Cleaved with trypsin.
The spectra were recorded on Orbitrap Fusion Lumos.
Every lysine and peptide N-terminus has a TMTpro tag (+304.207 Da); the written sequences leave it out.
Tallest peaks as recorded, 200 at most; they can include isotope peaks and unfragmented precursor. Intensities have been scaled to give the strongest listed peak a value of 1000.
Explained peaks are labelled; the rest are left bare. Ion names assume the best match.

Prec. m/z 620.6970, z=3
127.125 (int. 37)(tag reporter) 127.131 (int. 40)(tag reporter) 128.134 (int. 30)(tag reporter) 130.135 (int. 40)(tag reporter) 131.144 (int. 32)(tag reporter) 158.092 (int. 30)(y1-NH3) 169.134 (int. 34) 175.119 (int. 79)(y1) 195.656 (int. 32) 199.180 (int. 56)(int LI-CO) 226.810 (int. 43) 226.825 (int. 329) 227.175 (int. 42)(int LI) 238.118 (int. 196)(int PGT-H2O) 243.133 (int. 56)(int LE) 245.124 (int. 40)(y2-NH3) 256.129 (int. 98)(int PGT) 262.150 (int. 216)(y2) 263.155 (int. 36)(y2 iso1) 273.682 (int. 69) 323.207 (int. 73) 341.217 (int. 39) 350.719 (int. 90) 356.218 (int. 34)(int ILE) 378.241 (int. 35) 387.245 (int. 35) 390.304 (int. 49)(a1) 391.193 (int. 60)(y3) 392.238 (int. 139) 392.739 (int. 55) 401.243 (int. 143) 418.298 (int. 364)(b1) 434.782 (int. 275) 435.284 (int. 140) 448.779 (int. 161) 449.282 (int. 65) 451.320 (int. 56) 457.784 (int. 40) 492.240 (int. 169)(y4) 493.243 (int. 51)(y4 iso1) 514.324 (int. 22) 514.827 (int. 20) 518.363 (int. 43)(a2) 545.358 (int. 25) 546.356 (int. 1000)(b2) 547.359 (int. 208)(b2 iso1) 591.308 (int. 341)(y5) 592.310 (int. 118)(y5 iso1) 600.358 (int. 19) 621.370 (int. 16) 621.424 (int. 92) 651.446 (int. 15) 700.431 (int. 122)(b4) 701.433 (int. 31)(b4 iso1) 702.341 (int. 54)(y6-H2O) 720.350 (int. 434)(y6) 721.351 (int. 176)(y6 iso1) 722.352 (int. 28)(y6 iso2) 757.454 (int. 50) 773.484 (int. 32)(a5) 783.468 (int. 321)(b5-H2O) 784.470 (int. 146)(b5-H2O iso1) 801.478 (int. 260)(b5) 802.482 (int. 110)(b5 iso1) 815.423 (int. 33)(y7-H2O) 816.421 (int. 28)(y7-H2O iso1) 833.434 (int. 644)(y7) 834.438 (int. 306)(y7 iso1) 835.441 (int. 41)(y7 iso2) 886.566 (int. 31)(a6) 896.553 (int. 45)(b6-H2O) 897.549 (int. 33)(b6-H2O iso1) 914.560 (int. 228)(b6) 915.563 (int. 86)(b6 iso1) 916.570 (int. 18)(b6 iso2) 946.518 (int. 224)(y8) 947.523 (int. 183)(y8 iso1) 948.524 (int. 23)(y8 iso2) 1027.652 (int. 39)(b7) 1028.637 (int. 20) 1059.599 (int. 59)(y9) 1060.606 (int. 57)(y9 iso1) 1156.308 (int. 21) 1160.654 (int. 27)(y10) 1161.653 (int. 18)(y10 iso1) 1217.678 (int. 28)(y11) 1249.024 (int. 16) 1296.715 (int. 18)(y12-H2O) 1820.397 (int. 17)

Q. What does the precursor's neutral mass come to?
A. Using (m/z − 1.00728) × 3, the mass is 1859.069 Da.

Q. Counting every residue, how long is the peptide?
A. 14 residues long.

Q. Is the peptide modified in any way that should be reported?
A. No, there is none to report.

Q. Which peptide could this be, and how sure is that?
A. {"IQPGTLILEVTESR": "very high, 99%"}

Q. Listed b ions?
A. b1, b2, b4, b5, b6 and b7.

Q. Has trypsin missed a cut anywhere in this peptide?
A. It has none.

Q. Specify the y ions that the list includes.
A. y1, y2, y3, y4, y5, y6, y7, y8, y9, y10 and y11.